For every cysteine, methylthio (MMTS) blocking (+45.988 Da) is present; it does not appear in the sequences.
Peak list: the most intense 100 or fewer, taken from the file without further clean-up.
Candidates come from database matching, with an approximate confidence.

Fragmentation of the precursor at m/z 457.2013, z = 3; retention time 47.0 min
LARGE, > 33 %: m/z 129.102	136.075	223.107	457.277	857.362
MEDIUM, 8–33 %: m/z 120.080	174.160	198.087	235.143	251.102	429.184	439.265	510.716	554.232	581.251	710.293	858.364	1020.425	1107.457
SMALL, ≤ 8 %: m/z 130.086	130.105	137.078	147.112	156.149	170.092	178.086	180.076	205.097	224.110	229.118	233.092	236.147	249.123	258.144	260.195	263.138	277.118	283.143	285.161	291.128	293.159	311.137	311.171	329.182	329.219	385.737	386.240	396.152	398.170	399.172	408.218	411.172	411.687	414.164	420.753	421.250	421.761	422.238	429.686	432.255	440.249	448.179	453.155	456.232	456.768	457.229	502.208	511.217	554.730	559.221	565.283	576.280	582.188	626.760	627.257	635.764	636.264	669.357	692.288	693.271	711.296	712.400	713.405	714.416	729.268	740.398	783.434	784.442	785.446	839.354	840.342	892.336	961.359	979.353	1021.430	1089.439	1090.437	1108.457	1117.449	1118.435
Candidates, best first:
#1 VYSYFECREK: 99%
Modified residues: only the fixed ones
Theoretical neutral mass: 1368.5842 Da
Precursor error: -1.6 ppm
Explained intensity: 71%
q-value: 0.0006
Protein: Nicotinamide phosphoribosyltransferase (NAMPT, P43490)
Location: 33-42
Neutral mass: 1368.582 Da
Order not shown by the fragments: R8-E9
Matched peaks: 147.112 (y1) | 432.255 (y3) | 581.251 (y4) | 291.128 (y4^2) | 710.293 (y5) | 857.362 (y6) | 429.184 (y6^2) | 1020.425 (y7) | 510.716 (y7^2) | 1107.457 (y8) | 554.232 (y8^2) | 635.764 (y9^2) | 263.138 (b2) | 129.102 (y1-H2O) | 130.086 (y1-NH3) | 258.144 (y2-H2O) | 692.288 (y5-H2O) | 693.271 (y5-NH3) | 839.354 (y6-H2O) | 840.342 (y6-NH3) | 502.208 (y7-NH3^2) | 1089.439 (y8-H2O) | 1090.437 (y8-NH3) | 626.760 (y9-H2O^2) | 235.143 (a2) | 223.107 (internal YS-CO) | 233.092 (internal YS-H2O) | 249.123 (internal FE-CO) | 251.102 (internal YS) | 277.118 (internal FE) | 283.143 (internal YF-CO) | 311.137 (internal YF) | 396.152 (internal YSY-H2O) | 398.170 (internal SYF) | 414.164 (internal YSY) | 120.080 (immonium F) | 136.075 (immonium Y) | 130.105 (y1-H2O+i) | 137.078 (immonium Y+i) | 224.110 (internal YS-CO+i) | 236.147 (a2+i) | 429.686 (y6^2+i) | 511.217 (y7^2+i) | 554.730 (y8^2+i) | 627.257 (y9-H2O^2+i) | 636.264 (y9^2+i) | 711.296 (y5+i) | 858.364 (y6+i) | 1021.430 (y7+i) | 1108.457 (y8+i)

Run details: Biological source: Homo sapiens. Sample conditions: strain: MDA-MB-231; material: cell lysate; treatment: sodium hydrosulfide (NaHS); dose: 100 nM for 30 min; extract: anti-PKM2 immunoprecipitation. The peptides result from digestion with trypsin. How were the ions fragmented? By HCD.